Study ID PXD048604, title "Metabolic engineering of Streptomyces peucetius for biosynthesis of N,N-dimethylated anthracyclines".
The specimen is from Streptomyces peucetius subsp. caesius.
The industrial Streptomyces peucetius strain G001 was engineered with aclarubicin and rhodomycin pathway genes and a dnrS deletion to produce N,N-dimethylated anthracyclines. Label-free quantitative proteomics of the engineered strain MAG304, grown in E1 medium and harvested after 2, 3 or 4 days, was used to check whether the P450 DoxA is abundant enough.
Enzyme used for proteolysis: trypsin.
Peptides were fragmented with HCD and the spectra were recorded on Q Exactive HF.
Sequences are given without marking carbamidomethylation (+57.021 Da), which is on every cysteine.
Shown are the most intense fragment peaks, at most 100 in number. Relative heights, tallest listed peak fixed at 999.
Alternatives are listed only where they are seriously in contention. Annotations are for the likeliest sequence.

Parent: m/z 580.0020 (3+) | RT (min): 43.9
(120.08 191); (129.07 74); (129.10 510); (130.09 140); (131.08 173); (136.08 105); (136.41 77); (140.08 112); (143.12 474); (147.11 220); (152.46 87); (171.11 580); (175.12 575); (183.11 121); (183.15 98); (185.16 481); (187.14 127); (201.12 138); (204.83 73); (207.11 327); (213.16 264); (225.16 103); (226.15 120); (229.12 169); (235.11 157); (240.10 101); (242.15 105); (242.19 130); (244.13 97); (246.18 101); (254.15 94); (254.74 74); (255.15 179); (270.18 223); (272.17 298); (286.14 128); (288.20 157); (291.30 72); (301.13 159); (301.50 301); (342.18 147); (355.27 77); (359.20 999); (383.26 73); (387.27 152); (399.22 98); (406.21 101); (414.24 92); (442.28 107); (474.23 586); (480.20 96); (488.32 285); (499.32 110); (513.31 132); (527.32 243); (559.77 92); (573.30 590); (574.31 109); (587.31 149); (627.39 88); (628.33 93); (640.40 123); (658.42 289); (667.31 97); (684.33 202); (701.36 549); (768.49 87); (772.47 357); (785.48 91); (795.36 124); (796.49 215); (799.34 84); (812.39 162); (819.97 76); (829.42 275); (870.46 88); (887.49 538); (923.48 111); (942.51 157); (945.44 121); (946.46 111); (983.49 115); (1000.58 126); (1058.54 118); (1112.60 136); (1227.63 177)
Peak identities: 175.12 = y1; 272.17 = y2; 359.20 = y3; 474.23 = y4; 573.30 = y5; 701.36 = y6; 829.42 = y7; 942.51 = y8; 1112.60 = y10; 1227.63 = y11; 819.97 = y15^2; 171.11 = b2; 270.18 = b3; 383.26 = b4; 796.49 = b8; 255.15 = y2-NH3; 342.18 = y3-NH3; 684.33 = y6-NH3; 812.39 = y7-NH3; 406.21 = y7-H2O^2; 143.12 = a2; 242.19 = a3; 355.27 = a4; 185.16 = int. VL-CO; 213.16 = int. VL; 242.15 = int. LQ; 244.13 = int. KD; 286.14 = int. DGL; 399.22 = int. DGLL; 414.24 = int. LKDG
Hits: {"VAVLKDGLLQQVDSPR": "99%"}
Chemical formula: C76H132N22O24 | Calculated monoisotopic mass: 1736.9785 Da | Precursor error: +3.3 ppm | Cleavages seen: 14 of 15 | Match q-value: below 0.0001 | Source protein: Sn-glycerol-3-phosphate ABC transporter ATP-binding protein UgpC (ugpC, A0ABY6I7G6) | Position in protein: 206-221 | Precursor neutral mass: 1736.984 Da | Order not fixed by the main ion series: G7-L8